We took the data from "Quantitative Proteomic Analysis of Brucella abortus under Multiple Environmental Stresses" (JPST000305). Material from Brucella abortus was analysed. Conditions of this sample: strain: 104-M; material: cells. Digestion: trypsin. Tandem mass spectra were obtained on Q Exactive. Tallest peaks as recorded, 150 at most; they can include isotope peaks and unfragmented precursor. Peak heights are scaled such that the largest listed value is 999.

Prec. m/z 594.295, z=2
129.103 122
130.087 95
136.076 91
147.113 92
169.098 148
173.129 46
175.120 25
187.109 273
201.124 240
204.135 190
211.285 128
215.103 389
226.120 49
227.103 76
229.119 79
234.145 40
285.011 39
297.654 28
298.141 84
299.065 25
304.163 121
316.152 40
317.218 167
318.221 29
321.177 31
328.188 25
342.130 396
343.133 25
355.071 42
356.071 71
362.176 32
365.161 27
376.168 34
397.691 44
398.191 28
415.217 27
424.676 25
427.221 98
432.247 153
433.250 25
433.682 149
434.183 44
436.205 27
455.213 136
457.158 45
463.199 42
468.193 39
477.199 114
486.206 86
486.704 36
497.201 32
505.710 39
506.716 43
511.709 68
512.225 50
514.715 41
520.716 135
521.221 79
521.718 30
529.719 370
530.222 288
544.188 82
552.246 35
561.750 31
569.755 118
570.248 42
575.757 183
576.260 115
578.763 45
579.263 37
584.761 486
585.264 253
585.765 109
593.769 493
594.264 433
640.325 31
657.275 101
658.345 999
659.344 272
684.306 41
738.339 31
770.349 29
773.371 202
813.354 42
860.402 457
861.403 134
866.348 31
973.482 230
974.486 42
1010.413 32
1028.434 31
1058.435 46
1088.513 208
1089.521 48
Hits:
1. VDLSDPEDIGK - 99%
Monoisotopic mass: 1186.5717 Da
Share of listed intensity explained: 49%
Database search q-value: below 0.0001
From protein: Oxidoreductase, short chain dehydrogenase/reductase family (BruAb1_0113, Q57FQ5)
Position in protein: 77-87
Species: Brucella abortus
Precursor neutral mass: 1186.575 Da
Order not fixed by the main ion series: P6-E7
Identified fragments:
658.345 → y6
860.402 → y8
342.130 → int. DPE
215.103 → b2
187.109 → a2
659.344 → y6 isotope
201.124 → int. LS
973.482 → y9
1088.513 → y10
773.371 → y7
204.135 → y2
317.218 → y3
432.247 → y4
455.213 → int. PEDI
861.403 → y8 isotope
129.103 → y1-H2O
130.087 → y1-NH3
147.113 → y1
298.141 → int. DLS-H2O
229.119 → int. DL
227.103 → int. PE
1089.521 → y10 isotope
173.129 → int. LS-CO
457.158 → int. DPED
974.486 → y9 isotope
316.152 → int. DLS
738.339 → b7-H2O
318.221 → y3 isotope
415.217 → b4
433.250 → y4 isotope
343.133 → int. DPE isotope
328.188 → b3